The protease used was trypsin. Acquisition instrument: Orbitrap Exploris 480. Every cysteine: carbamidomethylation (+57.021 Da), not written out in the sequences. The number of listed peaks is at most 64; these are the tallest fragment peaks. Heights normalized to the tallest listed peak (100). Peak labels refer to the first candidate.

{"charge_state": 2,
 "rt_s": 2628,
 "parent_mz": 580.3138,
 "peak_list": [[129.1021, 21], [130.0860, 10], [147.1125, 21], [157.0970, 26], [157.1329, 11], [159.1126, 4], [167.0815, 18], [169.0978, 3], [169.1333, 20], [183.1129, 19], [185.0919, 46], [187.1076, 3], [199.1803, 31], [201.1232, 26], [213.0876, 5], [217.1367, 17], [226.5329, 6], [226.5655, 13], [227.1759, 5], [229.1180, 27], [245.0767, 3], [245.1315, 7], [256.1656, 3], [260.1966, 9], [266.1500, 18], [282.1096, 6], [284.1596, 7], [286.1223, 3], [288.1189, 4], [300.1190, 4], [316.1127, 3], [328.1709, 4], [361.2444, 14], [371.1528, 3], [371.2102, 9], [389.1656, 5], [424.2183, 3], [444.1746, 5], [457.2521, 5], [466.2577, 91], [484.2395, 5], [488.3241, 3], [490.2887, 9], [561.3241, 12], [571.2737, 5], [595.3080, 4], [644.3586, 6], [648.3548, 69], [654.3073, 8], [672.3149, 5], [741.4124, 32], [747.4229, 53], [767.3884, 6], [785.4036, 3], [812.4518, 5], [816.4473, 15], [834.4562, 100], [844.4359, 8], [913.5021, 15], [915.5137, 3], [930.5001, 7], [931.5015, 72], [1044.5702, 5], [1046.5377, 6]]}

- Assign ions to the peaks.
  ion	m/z
y1	147.11
y2	260.20
y3	361.24
y4	490.29
y5	561.32
y6	648.35
y7	747.42
y8	834.46
y9	931.50
y9^2	466.26
y10	1046.54
b2	229.12
y1-H2O	129.10
y1-NH3	130.09
y8-H2O	816.45
y9-H2O	913.50
y9-H2O^2	457.25
a2	201.12
internal PS-CO	157.10
internal SV-CO	159.11
internal PS-H2O	167.08
internal SV-H2O	169.10
internal PS	185.09
internal SV	187.11
internal DP	213.09
internal PSV-H2O	266.15
internal DPS-H2O	282.11
internal PSV	284.16
internal SAE	288.12
internal DPS	300.12
internal SAET	389.17
internal PSVSAE	571.27

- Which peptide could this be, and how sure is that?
  LDPSVSAETLK (very high, 99%)

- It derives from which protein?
  ABC-type dipeptide/oligopeptide/nickel transport system, permease component (Ferpe_1838, H9UEE6), residues 40 to 50.

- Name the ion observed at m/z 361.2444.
  The m/z 361.2444 peak is y3, meaning the last 3 residues (TLK), charge 1+.

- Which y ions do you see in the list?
  y1, y2, y3, y4, y5, y6, y7, y8, y9 and y10.

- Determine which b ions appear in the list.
  b2.